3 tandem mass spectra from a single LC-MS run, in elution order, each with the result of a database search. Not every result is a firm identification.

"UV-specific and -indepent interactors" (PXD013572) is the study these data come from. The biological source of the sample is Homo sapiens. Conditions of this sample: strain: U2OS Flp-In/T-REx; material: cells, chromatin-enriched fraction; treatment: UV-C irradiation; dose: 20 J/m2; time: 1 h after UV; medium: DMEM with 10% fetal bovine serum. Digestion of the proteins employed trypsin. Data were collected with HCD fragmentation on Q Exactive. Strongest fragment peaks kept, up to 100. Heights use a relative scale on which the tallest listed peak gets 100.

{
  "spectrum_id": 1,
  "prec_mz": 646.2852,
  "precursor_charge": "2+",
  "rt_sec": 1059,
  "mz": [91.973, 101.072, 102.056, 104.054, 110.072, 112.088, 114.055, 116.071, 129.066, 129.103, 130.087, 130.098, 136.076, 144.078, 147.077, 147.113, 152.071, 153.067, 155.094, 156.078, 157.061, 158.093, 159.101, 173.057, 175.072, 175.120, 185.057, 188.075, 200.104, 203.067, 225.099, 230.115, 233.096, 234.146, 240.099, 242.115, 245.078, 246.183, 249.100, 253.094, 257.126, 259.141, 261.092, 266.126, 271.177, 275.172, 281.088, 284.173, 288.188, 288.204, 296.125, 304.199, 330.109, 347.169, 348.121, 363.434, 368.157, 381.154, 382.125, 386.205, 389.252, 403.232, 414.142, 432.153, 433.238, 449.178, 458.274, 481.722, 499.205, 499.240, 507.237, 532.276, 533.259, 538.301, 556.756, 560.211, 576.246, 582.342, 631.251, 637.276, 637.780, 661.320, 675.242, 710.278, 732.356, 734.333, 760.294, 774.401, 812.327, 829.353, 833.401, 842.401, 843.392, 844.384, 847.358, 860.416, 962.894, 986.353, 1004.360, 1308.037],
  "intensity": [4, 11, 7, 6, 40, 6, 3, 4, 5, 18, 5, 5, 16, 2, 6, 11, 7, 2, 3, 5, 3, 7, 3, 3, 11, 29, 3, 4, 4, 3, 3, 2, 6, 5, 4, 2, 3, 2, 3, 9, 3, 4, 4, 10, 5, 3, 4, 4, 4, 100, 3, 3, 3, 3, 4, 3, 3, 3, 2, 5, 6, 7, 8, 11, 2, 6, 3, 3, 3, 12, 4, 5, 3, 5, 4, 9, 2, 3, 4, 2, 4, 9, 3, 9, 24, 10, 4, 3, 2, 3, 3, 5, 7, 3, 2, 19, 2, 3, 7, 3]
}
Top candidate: YDH[Oxidation]QAEEDLR [less likely, 30%]; else none of these [more likely than not, 70%]
Annotation:
288.20 y2
110.07 immonium H
175.12 y1
732.36 y6
860.42 y7
136.08 immonium Y
432.15 b3
101.07 immonium Q
560.21 b4
661.32 y5
414.14 b3-H2O
158.09 y1-NH3
1004.36 b8
843.39 y7-NH3
403.23 y3
102.06 immonium E
112.09 immonium R-NH3
271.18 y2-NH3
386.21 y3-NH3
532.28 y4
842.40 y7-H2O
200.10 internal QA
760.29 b6
631.25 b5
507.24 y8++
986.35 b8-H2O
245.08 internal ED
637.28 prec-H2O++

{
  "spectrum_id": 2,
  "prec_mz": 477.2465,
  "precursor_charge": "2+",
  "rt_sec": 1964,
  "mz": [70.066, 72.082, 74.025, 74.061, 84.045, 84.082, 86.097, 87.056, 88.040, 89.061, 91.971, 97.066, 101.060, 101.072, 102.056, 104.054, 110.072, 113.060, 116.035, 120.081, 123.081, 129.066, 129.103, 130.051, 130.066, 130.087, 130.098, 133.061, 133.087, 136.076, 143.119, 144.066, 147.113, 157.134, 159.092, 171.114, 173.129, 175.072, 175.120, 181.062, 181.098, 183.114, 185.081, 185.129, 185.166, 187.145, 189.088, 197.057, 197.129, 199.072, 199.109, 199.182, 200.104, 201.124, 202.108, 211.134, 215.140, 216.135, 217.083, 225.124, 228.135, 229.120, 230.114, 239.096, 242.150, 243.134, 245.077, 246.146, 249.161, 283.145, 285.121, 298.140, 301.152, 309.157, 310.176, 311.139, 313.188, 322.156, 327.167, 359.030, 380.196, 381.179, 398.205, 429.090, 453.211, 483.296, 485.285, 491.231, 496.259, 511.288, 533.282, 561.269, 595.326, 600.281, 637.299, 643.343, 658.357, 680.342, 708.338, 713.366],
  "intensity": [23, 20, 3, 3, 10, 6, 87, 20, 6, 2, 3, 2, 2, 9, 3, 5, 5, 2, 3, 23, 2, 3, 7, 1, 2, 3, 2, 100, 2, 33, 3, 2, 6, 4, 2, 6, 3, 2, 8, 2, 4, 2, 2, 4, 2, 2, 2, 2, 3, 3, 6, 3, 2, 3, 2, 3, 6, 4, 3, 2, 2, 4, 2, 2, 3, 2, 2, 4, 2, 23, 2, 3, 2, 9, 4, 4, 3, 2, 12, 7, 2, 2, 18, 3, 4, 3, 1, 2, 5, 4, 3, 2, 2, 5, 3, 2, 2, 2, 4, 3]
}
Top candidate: EDLVWYK as its M+1 isotope [more likely than not, 70%]; else none of these [less likely, 30%]
Annotation:
86.10 immonium L/I
136.08 immonium Y
72.08 immonium V
84.05 immonium E-H2O
129.10 y1-H2O
88.04 immonium D
84.08 immonium K-NH3
147.11 y1
496.26 y3
310.18 y2
102.06 a1
130.09 y1-NH3
217.08 a2
159.09 immonium W
245.08 b2
595.33 y4

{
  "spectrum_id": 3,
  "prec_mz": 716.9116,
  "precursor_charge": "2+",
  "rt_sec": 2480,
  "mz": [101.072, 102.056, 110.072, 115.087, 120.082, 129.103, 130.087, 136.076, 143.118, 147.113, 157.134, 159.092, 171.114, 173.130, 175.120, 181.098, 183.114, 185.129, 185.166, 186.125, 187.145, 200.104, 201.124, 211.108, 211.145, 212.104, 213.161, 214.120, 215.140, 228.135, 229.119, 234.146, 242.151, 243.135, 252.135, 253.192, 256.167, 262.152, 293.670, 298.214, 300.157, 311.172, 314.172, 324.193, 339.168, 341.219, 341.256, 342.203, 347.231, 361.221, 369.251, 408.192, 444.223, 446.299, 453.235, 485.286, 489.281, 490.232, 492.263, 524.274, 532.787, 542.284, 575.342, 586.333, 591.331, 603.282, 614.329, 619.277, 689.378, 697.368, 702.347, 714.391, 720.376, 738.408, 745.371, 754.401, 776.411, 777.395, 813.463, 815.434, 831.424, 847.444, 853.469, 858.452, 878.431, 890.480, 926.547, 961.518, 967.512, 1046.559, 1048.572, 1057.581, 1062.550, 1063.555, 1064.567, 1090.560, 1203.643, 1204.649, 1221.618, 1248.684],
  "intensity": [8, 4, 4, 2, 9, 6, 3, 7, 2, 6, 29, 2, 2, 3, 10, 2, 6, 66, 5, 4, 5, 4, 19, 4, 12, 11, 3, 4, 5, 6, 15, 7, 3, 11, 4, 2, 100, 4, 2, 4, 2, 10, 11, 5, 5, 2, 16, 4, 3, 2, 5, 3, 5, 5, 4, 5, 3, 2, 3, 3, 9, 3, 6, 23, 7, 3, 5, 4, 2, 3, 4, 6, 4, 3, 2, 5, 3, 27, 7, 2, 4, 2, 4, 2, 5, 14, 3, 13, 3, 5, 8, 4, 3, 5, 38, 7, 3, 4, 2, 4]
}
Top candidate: unassigned